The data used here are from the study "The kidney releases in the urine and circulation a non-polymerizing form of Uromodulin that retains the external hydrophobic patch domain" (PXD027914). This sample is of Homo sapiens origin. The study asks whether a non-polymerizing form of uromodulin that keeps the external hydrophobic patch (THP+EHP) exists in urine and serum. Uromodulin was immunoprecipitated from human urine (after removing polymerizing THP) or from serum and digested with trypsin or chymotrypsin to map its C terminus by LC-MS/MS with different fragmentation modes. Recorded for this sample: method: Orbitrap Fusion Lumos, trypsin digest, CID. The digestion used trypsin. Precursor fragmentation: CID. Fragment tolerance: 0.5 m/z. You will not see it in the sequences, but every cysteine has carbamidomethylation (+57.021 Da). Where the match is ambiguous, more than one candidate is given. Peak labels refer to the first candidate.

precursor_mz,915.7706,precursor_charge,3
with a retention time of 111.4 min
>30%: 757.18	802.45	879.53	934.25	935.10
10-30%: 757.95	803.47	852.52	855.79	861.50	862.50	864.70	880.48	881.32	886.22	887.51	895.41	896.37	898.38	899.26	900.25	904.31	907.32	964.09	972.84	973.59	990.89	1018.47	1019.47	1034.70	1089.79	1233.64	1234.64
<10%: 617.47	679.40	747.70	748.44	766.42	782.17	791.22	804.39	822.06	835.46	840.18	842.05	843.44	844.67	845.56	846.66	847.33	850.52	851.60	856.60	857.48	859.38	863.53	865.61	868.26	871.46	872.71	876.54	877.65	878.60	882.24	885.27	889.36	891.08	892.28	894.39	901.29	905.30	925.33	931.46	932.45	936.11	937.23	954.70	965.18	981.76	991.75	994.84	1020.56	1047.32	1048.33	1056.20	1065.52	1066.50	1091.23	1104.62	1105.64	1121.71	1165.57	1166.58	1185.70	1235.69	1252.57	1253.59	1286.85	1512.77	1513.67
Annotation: y7 (802.45) | y8 (931.46) | y9 (1018.47) | y10 (1165.57) | y11 (1252.57) | y13 (1512.77) | y13 2+ (757.18) | y15 2+ (885.27) | y16 2+ (934.25) | y17 2+ (990.89) | b6 (679.40) | b7 (766.42) | b8 (879.53) | b10 (1104.62) | b11 (1233.64) | b11 2+ (617.47) | b15 2+ (864.70) | b17 2+ (972.84) | y11-H2O (1234.64) | b8-H2O (861.50) | y7 isotope (803.47) | b8 isotope (880.48) | y9 isotope (1019.47) | y11-H2O isotope (1235.69)
Suggested sequence: NHNSLLSLPQEPYSFSEPAQQ[+0.9840]AMR (50%) or NHNSLLSLPQEPYSFSEPAQ[+0.9840]QAMR (45%)
Localization is not certain.
Taxon: Homo sapiens
Observed mass: 2744.290 Da